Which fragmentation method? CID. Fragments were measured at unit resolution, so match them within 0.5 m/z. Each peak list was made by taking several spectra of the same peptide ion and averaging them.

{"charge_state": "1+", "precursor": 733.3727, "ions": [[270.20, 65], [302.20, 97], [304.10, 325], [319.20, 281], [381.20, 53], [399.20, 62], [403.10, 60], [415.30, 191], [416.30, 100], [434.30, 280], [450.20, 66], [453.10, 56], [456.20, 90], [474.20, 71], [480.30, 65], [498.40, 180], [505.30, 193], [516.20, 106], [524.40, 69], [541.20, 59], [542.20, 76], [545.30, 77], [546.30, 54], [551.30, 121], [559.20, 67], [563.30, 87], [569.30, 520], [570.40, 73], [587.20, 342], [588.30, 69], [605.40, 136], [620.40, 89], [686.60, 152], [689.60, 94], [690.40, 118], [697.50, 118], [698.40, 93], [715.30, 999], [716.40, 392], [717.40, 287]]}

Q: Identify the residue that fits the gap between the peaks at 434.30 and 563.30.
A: Measured gap 129.00 versus residue mass 129.04: a match to glutamate (E).

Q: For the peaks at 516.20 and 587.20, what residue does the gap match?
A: With a residue mass of 71.04, alanine (A) matches the gap of 71.00.

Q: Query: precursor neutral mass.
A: 732.365 Da, found by subtracting 1.00728 from the m/z and multiplying the difference by 1.

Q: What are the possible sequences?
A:
1. LGEDTAK - 0.99

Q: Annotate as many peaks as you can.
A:
302.20,y3-NH3
319.20,y3
415.30,b4
434.30,y4
516.20,b5
563.30,y5
569.30,b6-H2O
570.40,b6-H2O iso1
587.20,b6
588.30,b6 iso1
620.40,y6
715.30,precursor-H2O

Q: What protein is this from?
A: Ribulose-phosphate 3-epimerase (rpe, P0AG07), residues 18 to 24.

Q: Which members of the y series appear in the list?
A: y3, y4, y5 and y6.